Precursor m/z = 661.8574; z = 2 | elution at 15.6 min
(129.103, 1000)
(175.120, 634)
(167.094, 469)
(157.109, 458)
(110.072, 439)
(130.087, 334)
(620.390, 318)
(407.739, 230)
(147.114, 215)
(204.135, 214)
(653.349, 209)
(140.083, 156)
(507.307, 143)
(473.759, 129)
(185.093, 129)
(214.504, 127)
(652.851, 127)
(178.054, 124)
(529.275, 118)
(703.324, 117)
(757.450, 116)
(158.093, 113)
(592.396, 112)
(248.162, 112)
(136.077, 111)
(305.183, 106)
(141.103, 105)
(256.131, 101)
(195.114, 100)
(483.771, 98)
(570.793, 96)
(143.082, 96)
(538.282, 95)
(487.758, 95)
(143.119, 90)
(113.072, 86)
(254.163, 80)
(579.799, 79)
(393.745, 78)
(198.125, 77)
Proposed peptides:
1) RPPGVLH[+57.0215]C[+57.0215]TTK - high, 90%
Modifications: carbamidomethylation on H7 and carbamidomethylation on C8 | Molecular formula: C56H95N19O16S | Precursor error: +5.9 ppm | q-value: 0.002 | Protein match: 2',3'-cyclic-nucleotide 3'-phosphodiesterase (CNP, P09543) | Protein's organism: Homo sapiens | Stretches of unproven order: R1-P2, P3-V5
Annotated peaks:
(129.103, 1000) [y(1)-H2O]
(175.120, 634) [?]
(167.094, 469) [?]
(157.109, 458) [?]
(110.072, 439) [imm(H)]
(130.087, 334) [y(1)-NH3]
(620.390, 318) [b(6)]
(407.739, 230) [b(7)^2]
(147.114, 215) [y(1)]
(204.135, 214) [?]
(653.349, 209) [parent-NH3^2]
(140.083, 156) [?]
(507.307, 143) [b(5)]
(473.759, 129) [?]
(185.093, 129) [?]
(214.504, 127) [?]
(652.851, 127) [parent-H2O^2]
(178.054, 124) [?]
(529.275, 118) [b(9)-H2O^2]
(703.324, 117) [y(5)]
(757.450, 116) [?]
(158.093, 113) [?]
(592.396, 112) [a(6)]
(248.162, 112) [y(2)]
(136.077, 111) [?]
(305.183, 106) [?]
(141.103, 105) [?]
(256.131, 101) [?]
(195.114, 100) [?]
(483.771, 98) [?]
(570.793, 96) [?]
(143.082, 96) [?]
(538.282, 95) [b(9)^2]
(487.758, 95) [b(8)^2]
(143.119, 90) [?]
(113.072, 86) [?]
(254.163, 80) [b(2)]
(579.799, 79) [b(10)-H2O^2]
(393.745, 78) [?]
(198.125, 77) [?]

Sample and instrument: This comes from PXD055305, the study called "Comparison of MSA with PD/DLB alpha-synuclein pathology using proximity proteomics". In terms of species, the sample is from Homo sapiens. Experimental condition: material: post-mortem brain sections (striatum and midbrain, pooled); extract: streptavidin bead capture of BAR-biotinylated proteins. The protease used was trypsin. Precursors were fragmented using HCD; instrument: Orbitrap Fusion.